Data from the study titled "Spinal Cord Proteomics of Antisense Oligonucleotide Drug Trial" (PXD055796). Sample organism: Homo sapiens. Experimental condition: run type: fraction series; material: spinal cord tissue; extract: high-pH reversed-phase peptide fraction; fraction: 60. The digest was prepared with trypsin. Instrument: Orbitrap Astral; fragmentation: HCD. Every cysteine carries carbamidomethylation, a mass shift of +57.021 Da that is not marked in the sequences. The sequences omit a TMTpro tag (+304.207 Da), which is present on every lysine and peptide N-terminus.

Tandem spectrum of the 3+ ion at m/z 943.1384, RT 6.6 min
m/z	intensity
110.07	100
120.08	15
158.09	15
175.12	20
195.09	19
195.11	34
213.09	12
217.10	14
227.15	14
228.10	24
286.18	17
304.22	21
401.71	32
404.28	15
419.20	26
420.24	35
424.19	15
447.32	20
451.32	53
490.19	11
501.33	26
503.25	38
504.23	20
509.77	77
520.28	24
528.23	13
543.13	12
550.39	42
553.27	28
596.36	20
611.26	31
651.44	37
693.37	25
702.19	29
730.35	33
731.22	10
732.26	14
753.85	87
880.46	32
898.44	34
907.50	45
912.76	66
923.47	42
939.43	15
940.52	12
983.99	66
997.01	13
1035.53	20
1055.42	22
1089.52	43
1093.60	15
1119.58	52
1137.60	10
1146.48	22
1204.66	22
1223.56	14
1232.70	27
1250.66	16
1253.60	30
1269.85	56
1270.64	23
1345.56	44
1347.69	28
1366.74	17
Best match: VSSDTLETIAPGHDCCETVK
Est. probability: 0.99
Matched intensity: 30%
Bond coverage: 10 of 19
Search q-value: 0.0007
Species: Homo sapiens
Measured neutral mass: 2826.393 Da
Fragment annotation: y1 = 451.32 | y2 = 550.39 | y3 = 651.44 | y5 = 940.52 | y10(2+) = 753.85 | b1 = 404.28 | b4 = 693.37 | b6 = 907.50 | b8 = 1137.60 | b9 = 1250.66 | y5-17 = 923.47 | b8-18 = 1119.58 | int TIA = 286.18 | int CETV = 490.19 | H immonium = 110.07